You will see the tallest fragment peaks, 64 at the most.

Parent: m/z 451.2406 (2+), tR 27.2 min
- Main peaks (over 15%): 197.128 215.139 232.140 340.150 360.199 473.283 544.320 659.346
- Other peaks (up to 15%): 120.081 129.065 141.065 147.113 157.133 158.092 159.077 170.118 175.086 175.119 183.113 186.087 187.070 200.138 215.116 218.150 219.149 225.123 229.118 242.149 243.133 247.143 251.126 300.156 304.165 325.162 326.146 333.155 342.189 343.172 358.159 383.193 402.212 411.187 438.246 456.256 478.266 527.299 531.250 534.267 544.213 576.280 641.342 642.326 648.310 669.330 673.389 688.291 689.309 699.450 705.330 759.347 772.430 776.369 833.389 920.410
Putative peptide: ELDALQGR (confident, 99%)
Calculated mass: 900.4665 Da
Cleavages seen: 7 of 7
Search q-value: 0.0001
Neutral mass: 900.467 Da
Residues the ladder does not order: none
Matched peaks: y1 +R 175.12 | y2 +G 232.14 | y3 +Q 360.20 | y4 +L 473.28 | y5 +A 544.32 | y6 +D 659.35 | y7 +L 772.43 | b2 +EL 243.13 | b3 +D 358.16 | y1-NH3 158.09 | y2-NH3 215.12 | y3-H2O 342.19 | y3-NH3 343.17 | y4-NH3 456.26 | y5-NH3 527.30 | y6-H2O 641.34 | y6-NH3 642.33 | b2-H2O 225.12 | b3-H2O 340.15 | b4-H2O 411.19 | a2 215.14 | internal DA-CO 159.08 | internal QG 186.09 | internal DA 187.07 | internal LD 229.12 | internal LQ 242.15 | internal LDA 300.16

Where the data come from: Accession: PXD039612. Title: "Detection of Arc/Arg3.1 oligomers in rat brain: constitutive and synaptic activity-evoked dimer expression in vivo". Origin (species): Rattus norvegicus. Protease used: trypsin. Spectra were recorded on Orbitrap Exploris 480 using HCD fragmentation.